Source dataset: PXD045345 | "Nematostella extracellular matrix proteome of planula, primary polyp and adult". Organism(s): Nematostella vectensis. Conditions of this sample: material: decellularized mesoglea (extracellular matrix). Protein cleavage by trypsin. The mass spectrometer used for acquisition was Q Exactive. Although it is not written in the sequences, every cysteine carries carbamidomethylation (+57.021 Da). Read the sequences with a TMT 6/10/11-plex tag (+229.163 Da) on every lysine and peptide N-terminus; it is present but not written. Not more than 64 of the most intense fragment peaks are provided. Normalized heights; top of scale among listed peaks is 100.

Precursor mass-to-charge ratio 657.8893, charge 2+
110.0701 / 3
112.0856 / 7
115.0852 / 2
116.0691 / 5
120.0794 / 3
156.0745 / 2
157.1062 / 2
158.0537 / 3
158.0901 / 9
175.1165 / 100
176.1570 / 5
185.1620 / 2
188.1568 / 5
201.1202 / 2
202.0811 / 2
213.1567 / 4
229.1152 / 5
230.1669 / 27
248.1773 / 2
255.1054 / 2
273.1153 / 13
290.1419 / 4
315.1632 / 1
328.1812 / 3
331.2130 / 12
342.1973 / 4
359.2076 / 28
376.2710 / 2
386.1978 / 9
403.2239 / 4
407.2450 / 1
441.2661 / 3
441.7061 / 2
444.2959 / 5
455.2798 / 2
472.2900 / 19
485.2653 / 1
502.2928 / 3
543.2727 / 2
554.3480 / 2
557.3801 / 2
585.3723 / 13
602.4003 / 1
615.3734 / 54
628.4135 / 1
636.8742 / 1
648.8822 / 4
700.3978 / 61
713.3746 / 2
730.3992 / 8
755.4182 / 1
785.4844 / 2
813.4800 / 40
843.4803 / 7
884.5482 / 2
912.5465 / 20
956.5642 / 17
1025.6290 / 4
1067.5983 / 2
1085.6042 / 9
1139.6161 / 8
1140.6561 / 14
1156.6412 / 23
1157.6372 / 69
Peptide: EIIDLVLDR
Probability: 45%
Also possible: ELIDLVLDR - 45%
Leucine and isoleucine cannot be told apart here.
Neutral mass: 1313.764 Da
Labelled peaks for the leading candidate:
ion	m/z
y1	175.1165
y2	290.1419
y3	403.2239
y4	502.2928
y5	615.3734
y6	730.3992
y7	843.4803
y8	956.5642
b1	359.2076
b2	472.2900
b3	585.3723
b4	700.3978
b5	813.4800
b6	912.5465
b7	1025.6290
b8	1140.6561
y1-18	157.1062
y1-17	158.0901
y2-17	273.1153
y3-17	386.1978
y4-17	485.2653
y6-17	713.3746
a1	331.2130
a2	444.2959
a3	557.3801
a5	785.4844
a6	884.5482
precursor-18^2+	648.8822
int LV-28	185.1620
int ID-28	201.1202
int LV	213.1567
int ID	229.1152
int DLV	328.1812
int IID	342.1973
int IDLV	441.2661
int IIDL	455.2798
immonium R-17	112.0856
cleaved tag	230.1669